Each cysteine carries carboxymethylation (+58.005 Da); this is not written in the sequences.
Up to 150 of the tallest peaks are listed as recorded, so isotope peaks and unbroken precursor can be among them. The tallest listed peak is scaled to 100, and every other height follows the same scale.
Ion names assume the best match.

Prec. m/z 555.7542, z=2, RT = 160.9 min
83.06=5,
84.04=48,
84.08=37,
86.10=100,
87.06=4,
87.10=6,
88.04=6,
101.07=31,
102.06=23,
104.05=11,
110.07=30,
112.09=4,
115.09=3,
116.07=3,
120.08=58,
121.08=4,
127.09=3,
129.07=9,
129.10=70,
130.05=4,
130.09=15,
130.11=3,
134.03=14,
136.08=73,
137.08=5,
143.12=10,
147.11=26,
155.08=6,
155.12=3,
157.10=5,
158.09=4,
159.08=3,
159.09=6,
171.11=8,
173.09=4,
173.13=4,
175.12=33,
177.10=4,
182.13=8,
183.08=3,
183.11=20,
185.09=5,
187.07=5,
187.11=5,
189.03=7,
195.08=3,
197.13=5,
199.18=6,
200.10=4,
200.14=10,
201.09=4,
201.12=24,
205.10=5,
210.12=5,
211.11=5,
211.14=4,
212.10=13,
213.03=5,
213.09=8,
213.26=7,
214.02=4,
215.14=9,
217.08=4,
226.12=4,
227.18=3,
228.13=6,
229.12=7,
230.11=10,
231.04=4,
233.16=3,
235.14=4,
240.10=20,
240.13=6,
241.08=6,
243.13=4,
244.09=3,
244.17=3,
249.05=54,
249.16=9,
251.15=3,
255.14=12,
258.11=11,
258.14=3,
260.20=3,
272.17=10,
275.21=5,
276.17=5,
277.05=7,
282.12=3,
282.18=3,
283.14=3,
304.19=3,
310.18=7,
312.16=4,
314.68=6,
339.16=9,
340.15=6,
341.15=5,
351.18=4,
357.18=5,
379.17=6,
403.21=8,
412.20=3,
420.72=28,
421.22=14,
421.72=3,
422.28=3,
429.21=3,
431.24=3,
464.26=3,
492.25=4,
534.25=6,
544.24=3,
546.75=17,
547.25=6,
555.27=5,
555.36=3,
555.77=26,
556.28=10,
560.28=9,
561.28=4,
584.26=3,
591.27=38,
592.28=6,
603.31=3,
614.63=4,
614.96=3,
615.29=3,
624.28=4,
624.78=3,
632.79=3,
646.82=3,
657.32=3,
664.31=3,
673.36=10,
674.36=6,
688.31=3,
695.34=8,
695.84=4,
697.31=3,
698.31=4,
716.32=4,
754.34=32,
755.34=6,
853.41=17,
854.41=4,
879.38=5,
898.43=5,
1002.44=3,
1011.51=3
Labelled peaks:
175.12	y1
272.17	y2
403.21	y3
534.25	y4
591.27	y5
754.34	y6
853.41	y7
258.11	b2
357.18	b3
158.09	y1-NH3
255.14	y2-NH3
240.10	b2-H2O
241.08	b2-NH3
339.16	b3-H2O
340.15	b3-NH3
101.07	a1
230.11	a2
546.75	precursor-H2O++
84.04	imm E-H2O
102.06	imm E
104.05	imm M
112.09	imm R-NH3
136.08	imm Y
137.08	imm Y isotope
547.25	precursor-H2O++ isotope
592.28	y5 isotope
755.34	y6 isotope
854.41	y7 isotope
Candidate: QEVYGMMPR 99%
Precursor mass error: -5.3 ppm
Matched intensity: 31%
Bond coverage: 7 of 8
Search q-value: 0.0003
Protein: Spectrin alpha chain, non-erythrocytic 1 (SPTAN1, F7AZ46)
Order taken from the database: Q1-E2

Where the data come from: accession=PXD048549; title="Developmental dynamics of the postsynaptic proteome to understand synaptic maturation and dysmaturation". Organisms in this study: Callithrix jacchus and Mus musculus. Digest: trypsin. Instrument: Q Exactive HF-X (fragmentation by HCD).